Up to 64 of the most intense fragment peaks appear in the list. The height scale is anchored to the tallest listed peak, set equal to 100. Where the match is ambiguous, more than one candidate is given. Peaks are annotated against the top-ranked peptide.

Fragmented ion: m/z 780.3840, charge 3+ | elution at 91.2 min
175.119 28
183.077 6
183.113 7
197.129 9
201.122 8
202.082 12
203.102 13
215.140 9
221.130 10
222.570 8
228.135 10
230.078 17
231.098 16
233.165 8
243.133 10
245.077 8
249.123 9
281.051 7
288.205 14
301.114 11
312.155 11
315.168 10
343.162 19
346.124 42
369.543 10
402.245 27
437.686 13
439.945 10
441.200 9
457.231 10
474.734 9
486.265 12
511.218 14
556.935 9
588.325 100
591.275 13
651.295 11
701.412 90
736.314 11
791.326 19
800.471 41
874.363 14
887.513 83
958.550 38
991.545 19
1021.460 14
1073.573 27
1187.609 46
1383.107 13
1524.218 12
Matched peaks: 175.119: y1 | 288.205: y2 | 402.245: y3 | 588.325: y4 | 701.412: y5 | 800.471: y6 | 887.513: y7 | 958.550: y8 | 1073.573: y9 | 1187.609: y10 | 231.098: b2 | 346.124: b3 | 791.326: b7 | 874.363: b8-H2O | 203.102: a2 | 197.129: internal-LT-H2O | 202.082: internal-SN | 215.140: internal-LT | 221.130: internal-TF-CO | 228.135: internal-NL | 230.078: internal-ND | 245.077: internal-ED | 249.123: internal-TF | 301.114: internal-NDA | 315.168: internal-SNL | 343.162: internal-LND
Peptide call: TEDMSNLTFLNDASVLWNLR
Conf.: very high
Modified residues: none
Error: +1.6 ppm
Intensity explained: 74%
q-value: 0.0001
Measured neutral mass: 2338.130 Da
Residues whose order the peaks leave open: T1-E2, M4-L7, T8-L10

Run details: The digest was prepared with trypsin. Fragmented using HCD.